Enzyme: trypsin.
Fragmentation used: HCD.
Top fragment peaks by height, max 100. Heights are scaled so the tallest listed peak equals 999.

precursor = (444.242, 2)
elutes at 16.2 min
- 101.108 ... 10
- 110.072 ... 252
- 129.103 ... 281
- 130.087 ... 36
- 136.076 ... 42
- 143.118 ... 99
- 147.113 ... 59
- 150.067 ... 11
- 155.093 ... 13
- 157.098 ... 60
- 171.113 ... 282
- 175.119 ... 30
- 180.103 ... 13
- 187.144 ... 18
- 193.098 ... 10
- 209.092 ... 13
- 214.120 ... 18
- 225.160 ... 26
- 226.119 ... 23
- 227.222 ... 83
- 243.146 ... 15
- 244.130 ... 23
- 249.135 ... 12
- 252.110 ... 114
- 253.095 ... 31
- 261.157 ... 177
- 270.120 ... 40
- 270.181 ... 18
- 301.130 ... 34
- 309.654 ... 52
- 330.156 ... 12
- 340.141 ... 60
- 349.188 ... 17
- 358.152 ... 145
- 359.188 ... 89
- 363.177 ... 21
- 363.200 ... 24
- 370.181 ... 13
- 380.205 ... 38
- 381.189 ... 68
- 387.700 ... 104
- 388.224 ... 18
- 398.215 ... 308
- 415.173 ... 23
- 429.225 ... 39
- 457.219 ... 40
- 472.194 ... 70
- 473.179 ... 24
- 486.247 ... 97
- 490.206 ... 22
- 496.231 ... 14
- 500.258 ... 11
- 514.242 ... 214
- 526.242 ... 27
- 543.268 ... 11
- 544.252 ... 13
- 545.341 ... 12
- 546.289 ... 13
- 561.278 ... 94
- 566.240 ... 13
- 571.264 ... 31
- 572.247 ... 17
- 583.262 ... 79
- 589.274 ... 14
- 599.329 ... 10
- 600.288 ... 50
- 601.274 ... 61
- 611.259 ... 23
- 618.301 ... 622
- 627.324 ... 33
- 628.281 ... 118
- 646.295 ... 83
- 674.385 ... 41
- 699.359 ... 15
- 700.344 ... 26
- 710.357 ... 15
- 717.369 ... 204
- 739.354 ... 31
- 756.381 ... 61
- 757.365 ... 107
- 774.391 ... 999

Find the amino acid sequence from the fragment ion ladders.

The precursor ion (m/z 444.242, charge 2+) has a neutral mass of 886.469 Da.

y-ion series, C-terminus onward, starting at 19.018 (water plus a proton):
y1 147.113: +128.095 = K
y2 261.157: +114.044 = N
y3 398.215: +137.058 = H
y4 561.278: +163.063 = Y
y5 618.301: +57.023 = G
y6 717.369: +99.068 = V
y7 774.391: +57.022 = G
Interval from the last y ion to the full peptide (MH+): 113.09 = L/I

b series, read from the N-terminus, beginning at a proton (1.007):
b2 171.113: +170.106 = tentatively A + V, or G + L/I, order unknown
b3 270.181: +99.068 = V
b(n) 627.324: +357.143 = a gap that this step does not resolve
Subtracting water and the last b ion from MH+: 242.14 = tentatively E + L/I, or K + N, order unknown

This spectrum was matched to IGVGYHNK, which has a computed mass of 886.466 Da. Telling L from I takes more than these masses.

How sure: firm, 99%
Annotated peaks: y1 at 147.113; y2 at 261.157; y3 at 398.215; y4 at 561.278; y5 at 618.301; y5^2+ at 309.654; y6 at 717.369; y6^2+ at 359.188; y7 at 774.391; y7^2+ at 387.700; b2 at 171.113; b3 at 270.181; b6 at 627.324; y1-H2O at 129.103; y1-NH3 at 130.087; y2-H2O at 243.146; y2-NH3 at 244.130; y3-H2O at 380.205; y3-NH3 at 381.189; y4-H2O at 543.268; y4-NH3 at 544.252; y5-NH3 at 601.274; y6-NH3 at 700.344; y7-NH3 at 757.365; a2 at 143.118; a6 at 599.329; internal GV at 157.098; internal GVG at 214.120; internal HN at 252.110; internal YH at 301.130; internal GYH at 358.152; internal YHN at 415.173; internal VGYH at 457.219; internal GYHN at 472.194; imm(K) at 101.108; imm(H) at 110.072; imm(Y) at 136.076